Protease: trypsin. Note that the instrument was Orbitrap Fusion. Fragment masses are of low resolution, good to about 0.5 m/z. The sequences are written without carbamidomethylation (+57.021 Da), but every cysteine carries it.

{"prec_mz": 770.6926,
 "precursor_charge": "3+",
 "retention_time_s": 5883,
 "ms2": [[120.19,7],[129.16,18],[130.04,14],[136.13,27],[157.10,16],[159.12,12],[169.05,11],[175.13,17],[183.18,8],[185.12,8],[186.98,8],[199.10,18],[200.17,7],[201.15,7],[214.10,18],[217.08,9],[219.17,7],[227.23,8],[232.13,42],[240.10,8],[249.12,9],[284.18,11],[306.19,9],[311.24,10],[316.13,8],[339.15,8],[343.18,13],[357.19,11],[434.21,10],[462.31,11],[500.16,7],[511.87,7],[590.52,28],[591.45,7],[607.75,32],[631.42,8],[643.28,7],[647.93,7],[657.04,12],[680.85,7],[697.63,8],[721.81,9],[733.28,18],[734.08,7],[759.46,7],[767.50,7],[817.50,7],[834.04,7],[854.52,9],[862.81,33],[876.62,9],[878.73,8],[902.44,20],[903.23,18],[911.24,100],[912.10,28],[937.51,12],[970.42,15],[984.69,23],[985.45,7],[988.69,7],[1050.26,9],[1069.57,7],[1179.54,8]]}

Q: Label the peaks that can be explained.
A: y1 = 175.13 | y2 = 232.13 | y4 = 434.21 | y10 = 1179.54 | y10^2+ = 590.52 | y11^2+ = 647.93 | y12^2+ = 697.63 | y15^2+ = 834.04 | y16^2+ = 862.81 | y17^2+ = 911.24 | y17^3+ = 607.75 | y18^2+ = 984.69 | b3 = 214.10 | b4 = 343.18 | y1-H2O = 157.10 | a5 = 462.31 | imm. F = 120.19

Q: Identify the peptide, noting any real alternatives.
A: GGVEFPGSDAVDVLFDRDSDGR
P(correct): 0.99

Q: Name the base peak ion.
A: m/z: 911.24 | Ion: y17^2+ | Description: the last 17 residues (PGSDAVDVLFDRDSDGR), charge 2+